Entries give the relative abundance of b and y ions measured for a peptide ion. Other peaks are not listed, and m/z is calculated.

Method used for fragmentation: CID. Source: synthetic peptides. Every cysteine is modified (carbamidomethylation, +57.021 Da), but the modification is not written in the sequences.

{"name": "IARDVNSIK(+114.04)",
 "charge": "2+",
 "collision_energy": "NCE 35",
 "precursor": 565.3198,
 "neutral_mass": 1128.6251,
 "peak_list": [[261.156,73,"y1"],[341.230,3,"b3"],[374.240,13,"y2"],[456.257,5,"b4"],[461.272,11,"y3"],[473.259,3,"y7^2+"],[508.778,56,"y8^2+"],[555.325,11,"b5"],[575.315,4,"y4"],[669.368,18,"b6"],[674.383,2,"y5"],[756.400,16,"b7"],[789.410,2,"y6"],[869.484,100,"b8"],[945.511,2,"y7"]]}

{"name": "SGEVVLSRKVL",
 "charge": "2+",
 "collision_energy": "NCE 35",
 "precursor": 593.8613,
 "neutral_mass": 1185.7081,
 "peak_list": [[231.170,3,"y2"],[274.103,15,"b3"],[358.245,1,"y6^2+"],[359.265,2,"y3"],[373.172,15,"b4"],[407.779,3,"y7^2+"],[414.732,1,"b8^2+"],[457.313,12,"y8^2+"],[472.240,16,"b5"],[478.780,3,"b9^2+"],[515.366,6,"y4"],[521.835,7,"y9^2+"],[528.314,100,"b10^2+"],[550.345,5,"y10^2+"],[585.324,28,"b6"],[602.398,16,"y5"],[715.482,34,"y6"],[814.551,24,"y7"],[828.457,9,"b8"],[913.619,3,"y8"],[956.552,14,"b9"]]}

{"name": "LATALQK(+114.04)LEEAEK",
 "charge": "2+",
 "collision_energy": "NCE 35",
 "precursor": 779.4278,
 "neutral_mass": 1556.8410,
 "peak_list": [[276.155,6,"y2"],[286.176,9,"b3"],[347.193,22,"y3"],[357.213,13,"b4"],[470.297,12,"b5"],[476.235,34,"y4"],[477.293,5,"b8^2+"],[480.753,1,"y7^2+"],[544.783,5,"y8^2+"],[598.356,14,"b6"],[601.325,14,"y9^2+"],[605.278,47,"y5"],[606.335,9,"b10^2+"],[636.843,34,"y10^2+"],[641.854,6,"b11^2+"],[687.367,100,"y11^2+"],[706.375,8,"b12^2+"],[718.362,55,"y6"],[722.886,52,"y12^2+"],[840.494,24,"b7"],[953.578,25,"b8"],[960.500,64,"y7"],[1082.620,27,"b9"],[1088.558,61,"y8"],[1201.642,33,"y9"],[1211.663,23,"b10"],[1272.679,13,"y10"],[1282.700,9,"b11"],[1373.727,5,"y11"],[1411.743,19,"b12"]]}

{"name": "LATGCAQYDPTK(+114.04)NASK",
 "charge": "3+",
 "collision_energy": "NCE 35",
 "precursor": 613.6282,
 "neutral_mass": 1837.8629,
 "peak_list": [[185.128,4,"b2"],[234.145,1,"y2"],[286.176,2,"b3"],[419.225,4,"y4"],[430.235,80,"y7^2+"],[487.749,9,"y8^2+"],[503.228,1,"b5"],[633.310,2,"y10^2+"],[661.363,3,"y5"],[668.828,7,"y11^2+"],[702.324,4,"b7"],[748.844,10,"y12^2+"],[762.410,3,"y6"],[777.354,16,"y13^2+"],[827.878,100,"y14^2+"],[859.463,18,"y7"],[863.397,12,"y15^2+"],[865.387,1,"b8"],[974.490,3,"y8"],[980.414,5,"b9"],[1137.553,1,"y9"]]}

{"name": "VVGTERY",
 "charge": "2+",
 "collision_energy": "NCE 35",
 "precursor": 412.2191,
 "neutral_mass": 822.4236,
 "peak_list": [[182.081,3,"y1"],[199.144,31,"b2"],[256.166,2,"b3"],[338.182,3,"y2"],[357.213,2,"b4"],[362.685,2,"y6^2+"],[467.225,3,"y3"],[568.273,3,"y4"],[625.294,100,"y5"],[642.357,2,"b6"],[724.362,4,"y6"]]}